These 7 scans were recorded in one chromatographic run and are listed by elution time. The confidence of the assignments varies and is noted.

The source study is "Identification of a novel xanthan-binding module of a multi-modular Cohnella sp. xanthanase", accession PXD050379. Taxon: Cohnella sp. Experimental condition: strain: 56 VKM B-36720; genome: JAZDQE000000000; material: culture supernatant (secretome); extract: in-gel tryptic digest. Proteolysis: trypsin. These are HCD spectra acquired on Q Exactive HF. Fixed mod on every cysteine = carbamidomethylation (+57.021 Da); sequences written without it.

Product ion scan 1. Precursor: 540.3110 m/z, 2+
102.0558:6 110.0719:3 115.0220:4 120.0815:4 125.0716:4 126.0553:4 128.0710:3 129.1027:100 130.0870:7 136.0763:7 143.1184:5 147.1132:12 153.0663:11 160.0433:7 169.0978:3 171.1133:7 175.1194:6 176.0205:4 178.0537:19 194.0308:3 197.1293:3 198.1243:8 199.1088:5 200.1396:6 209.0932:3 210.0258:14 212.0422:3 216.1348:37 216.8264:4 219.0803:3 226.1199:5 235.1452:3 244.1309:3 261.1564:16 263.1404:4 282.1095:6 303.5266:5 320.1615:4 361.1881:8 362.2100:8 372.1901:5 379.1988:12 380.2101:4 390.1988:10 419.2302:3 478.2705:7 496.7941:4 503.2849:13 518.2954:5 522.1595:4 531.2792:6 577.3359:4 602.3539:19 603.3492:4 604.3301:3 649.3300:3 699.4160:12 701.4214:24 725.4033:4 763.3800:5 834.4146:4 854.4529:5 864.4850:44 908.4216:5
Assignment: SKYVVIENK (99%)
Matched intensity: 64%
Ions assigned:
129.1027: y1-H2O
864.4850: y7
216.1348: b2
701.4214: y6
602.3539: y5
261.1564: y2
503.2849: y4
379.1988: b3
147.1132: y1
390.1988: y3
198.1243: b2-H2O
362.2100: internal YVV
361.1881: b3-H2O
136.0763: Imm-Y
130.0870: y1-NH3
478.2705: b4
102.0558: Imm-E
372.1901: y3-H2O
199.1088: b2-NH3
496.7941: y8(2+)
263.1404: internal YV
577.3359: b5
244.1309: y2-NH3
235.1452: internal YV-CO

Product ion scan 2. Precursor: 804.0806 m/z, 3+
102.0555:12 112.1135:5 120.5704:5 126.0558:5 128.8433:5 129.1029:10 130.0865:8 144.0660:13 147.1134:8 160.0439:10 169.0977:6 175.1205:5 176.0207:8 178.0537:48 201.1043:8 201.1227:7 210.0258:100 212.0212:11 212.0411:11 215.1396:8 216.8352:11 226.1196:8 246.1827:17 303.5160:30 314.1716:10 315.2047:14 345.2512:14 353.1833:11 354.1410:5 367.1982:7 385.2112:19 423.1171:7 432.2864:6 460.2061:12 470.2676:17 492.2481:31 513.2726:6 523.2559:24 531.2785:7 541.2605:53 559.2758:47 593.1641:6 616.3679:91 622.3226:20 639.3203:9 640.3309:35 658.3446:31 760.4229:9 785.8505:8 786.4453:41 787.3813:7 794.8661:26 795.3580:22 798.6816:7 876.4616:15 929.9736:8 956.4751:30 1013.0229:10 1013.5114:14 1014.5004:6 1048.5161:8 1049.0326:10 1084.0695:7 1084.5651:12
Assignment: ELAAICGGGGGGKPELAQAGGKDPAK isolated at M+1 (85%)
Matched intensity: 17%
Ions assigned:
956.4751: y21(2+)
385.2112: b4
876.4616: y20(2+)
315.2047: y3
1084.5651: y24(2+)+i
102.0555: a1
314.1716: b3
129.1029: y1-H2O
1013.0229: y22(2+)
130.0865: y1-NH3
147.1134: y1
215.1396: a2
1084.0695: y24(2+)
367.1982: b4-H2O
201.1227: y2-NH3

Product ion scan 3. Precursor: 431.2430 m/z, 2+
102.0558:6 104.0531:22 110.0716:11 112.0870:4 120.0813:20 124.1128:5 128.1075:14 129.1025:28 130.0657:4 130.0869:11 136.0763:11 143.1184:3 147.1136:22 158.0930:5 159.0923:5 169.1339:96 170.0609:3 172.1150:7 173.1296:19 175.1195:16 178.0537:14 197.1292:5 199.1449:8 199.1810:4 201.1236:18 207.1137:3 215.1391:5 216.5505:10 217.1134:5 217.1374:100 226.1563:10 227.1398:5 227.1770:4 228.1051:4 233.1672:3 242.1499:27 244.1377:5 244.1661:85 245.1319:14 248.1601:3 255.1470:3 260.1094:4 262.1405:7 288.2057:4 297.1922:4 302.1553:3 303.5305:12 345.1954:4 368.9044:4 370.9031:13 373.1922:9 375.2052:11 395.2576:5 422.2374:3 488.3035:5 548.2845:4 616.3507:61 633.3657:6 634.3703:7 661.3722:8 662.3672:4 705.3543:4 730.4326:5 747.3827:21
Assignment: LMGALMPK isolated at M+1 (99%)
Matched intensity: 51%
Ions assigned:
217.1374: a2
244.1661: y2
616.3507: y6
129.1025: y1-H2O
242.1499: internal GAL
104.0531: Imm-M
147.1136: y1
747.3827: y7
245.1319: b2
375.2052: y3
130.0869: y1-NH3
226.1563: y2-H2O
373.1922: b4
227.1398: y2-NH3
345.1954: a4
260.1094: internal MGA
302.1553: b3

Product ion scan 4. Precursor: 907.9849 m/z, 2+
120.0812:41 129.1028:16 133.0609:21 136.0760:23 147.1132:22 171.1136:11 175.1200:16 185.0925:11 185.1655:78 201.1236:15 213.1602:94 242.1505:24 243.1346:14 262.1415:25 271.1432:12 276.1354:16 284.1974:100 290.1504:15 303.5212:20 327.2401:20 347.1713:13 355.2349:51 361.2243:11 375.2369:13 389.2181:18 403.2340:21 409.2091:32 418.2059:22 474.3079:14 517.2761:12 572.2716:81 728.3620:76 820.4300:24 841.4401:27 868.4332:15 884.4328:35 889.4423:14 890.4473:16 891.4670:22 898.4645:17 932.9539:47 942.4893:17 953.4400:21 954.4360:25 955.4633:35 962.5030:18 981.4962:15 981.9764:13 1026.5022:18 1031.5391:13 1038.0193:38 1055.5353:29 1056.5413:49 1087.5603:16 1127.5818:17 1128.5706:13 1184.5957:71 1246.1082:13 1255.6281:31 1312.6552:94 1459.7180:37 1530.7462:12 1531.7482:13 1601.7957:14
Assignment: IVAAFGAGANTIGVYFDK isolated at M+1 (99%)
Matched intensity: 64%
Ions assigned:
284.1974: b3
213.1602: b2
1312.6552: y13
572.2716: y4
185.1655: a2
728.3620: y6
1184.5957: y11
355.2349: b4
1056.5413: y9
120.0812: Imm-F
1459.7180: y14
409.2091: y3
1255.6281: y12
841.4401: y7
262.1415: y2
242.1505: internal VAA
136.0760: Imm-Y
147.1132: y1
327.2401: a4
389.2181: internal VAAF
1127.5818: y10
898.4645: precursor-H2O(2+)
942.4893: y8
129.1028: y1-H2O
276.1354: internal AFG
290.1504: internal AAF
1601.7957: y16
347.1713: internal AAFG
1531.7482: y15+i
1530.7462: y15
171.1136: internal VA

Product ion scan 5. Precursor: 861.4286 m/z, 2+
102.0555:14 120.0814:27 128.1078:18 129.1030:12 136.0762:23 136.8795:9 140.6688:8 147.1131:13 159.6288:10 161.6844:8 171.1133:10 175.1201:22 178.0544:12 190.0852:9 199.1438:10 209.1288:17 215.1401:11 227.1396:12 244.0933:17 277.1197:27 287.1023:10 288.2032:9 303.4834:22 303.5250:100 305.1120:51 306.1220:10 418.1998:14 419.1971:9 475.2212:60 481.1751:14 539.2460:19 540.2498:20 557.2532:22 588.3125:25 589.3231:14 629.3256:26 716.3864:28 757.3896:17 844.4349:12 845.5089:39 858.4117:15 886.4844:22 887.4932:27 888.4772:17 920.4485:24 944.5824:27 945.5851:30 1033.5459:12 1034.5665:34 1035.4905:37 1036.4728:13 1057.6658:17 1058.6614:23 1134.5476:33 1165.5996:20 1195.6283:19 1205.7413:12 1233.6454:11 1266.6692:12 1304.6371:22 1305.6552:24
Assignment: [Acetyl]-DFLGLVDYQPDEIR (85%)
Matched intensity: 35%
Ions assigned:
475.2212: b4
305.1120: b2
1035.4905: y8
1134.5476: y9
277.1197: a2
120.0814: Imm-F
629.3256: y5
588.3125: b5
920.4485: y7
136.0762: Imm-Y
175.1201: y1
1304.6371: y11
757.3896: y6
102.0555: Imm-E
418.1998: b3
287.1023: b2-H2O
288.2032: y2

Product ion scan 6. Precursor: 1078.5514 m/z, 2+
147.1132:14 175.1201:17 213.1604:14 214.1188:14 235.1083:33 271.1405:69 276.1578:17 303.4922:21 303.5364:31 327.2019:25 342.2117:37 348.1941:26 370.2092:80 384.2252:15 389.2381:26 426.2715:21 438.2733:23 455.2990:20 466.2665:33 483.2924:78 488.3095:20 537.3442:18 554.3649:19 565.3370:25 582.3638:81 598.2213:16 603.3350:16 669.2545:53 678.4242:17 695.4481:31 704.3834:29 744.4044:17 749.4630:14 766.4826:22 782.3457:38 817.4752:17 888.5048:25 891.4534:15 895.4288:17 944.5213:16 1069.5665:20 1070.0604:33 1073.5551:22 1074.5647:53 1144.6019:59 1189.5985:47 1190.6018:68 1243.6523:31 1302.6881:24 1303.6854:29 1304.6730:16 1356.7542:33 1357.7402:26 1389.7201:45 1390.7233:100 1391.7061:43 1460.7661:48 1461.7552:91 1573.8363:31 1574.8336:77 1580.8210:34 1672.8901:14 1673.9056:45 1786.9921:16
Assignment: unknown

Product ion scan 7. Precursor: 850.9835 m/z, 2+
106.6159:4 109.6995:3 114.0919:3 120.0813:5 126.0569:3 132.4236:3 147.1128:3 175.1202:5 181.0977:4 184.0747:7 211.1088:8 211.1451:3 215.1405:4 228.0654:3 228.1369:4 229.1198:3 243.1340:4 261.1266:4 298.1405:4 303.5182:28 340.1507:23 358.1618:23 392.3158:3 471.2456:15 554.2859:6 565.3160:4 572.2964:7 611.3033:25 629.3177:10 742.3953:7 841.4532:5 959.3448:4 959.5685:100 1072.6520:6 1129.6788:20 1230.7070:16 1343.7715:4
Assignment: [Acetyl]-VSELTGIPIAIFSVGR (85%)
Matched intensity: 78%
Ions assigned:
959.5685: y9
611.3033: b6-H2O
340.1507: b3-H2O
358.1618: b3
1129.6788: y11
1230.7070: y12
471.2456: b4
629.3177: b6
211.1088: b2-H2O
572.2964: b5
742.3953: b7
1072.6520: y10
554.2859: b5-H2O
120.0813: Imm-F
175.1202: y1
565.3160: y5
243.1340: internal EL
215.1405: internal LT
211.1451: internal IP
114.0919: a1
229.1198: b2